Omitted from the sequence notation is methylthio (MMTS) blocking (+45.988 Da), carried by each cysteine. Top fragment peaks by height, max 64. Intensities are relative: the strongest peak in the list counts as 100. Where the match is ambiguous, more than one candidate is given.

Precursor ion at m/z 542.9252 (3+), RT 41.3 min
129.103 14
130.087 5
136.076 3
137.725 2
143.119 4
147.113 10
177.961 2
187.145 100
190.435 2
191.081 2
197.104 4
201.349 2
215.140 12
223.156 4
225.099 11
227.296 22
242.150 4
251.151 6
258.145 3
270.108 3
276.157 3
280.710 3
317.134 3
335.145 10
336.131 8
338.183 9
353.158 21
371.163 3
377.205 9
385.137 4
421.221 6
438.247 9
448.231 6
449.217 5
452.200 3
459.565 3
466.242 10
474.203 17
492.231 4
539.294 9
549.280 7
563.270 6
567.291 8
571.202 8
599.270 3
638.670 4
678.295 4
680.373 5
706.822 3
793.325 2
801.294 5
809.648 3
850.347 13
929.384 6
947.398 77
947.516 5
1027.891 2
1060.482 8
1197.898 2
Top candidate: TLQSHIPGDDADTEK [firm]
Formula: C67H107N19O28
Calculated monoisotopic mass: 1625.7533 Da
Mass error: +0.3 ppm
Cleavages seen: 12 of 14
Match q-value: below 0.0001
Order not fixed by the main ion series: T1-L2, Q3-S4
Fragment matches:
129.103  y1-H2O
130.087  y1-NH3
147.113  y1
187.145  a2
197.104  internal SH-CO
215.140  b2
223.156  internal HI-CO
225.099  internal SH
242.150  internal LQ
251.151  internal HI
258.145  y2-H2O
270.108  internal PGD
276.157  y2
335.145  internal QSH-H2O
338.183  internal SHI
353.158  internal QSH
377.205  y3
385.137  internal PGDD
466.242  b9-H2O(2+)
474.203  y9(2+)
492.231  y4
539.294  a5
549.280  b5-H2O
563.270  y5
567.291  b5
571.202  internal PGDDAD
599.270  y11(2+)
678.295  y6
680.373  b6
706.822  y13(2+)
793.325  y7
850.347  y8
929.384  y9-H2O
947.398  y9
1060.482  y10

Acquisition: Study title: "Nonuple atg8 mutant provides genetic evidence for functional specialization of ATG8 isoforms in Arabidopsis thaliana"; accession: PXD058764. Sampled organism(s): Arabidopsis thaliana. Sample details: strain: Col-0; material: seedlings, 7-day-old; extract: streptavidin pull-down of biotinylated proteins, on-bead trypsin digest. Proteins were subjected to digestion with trypsin. Note that the data were acquired on Orbitrap Exploris 480 with HCD fragmentation.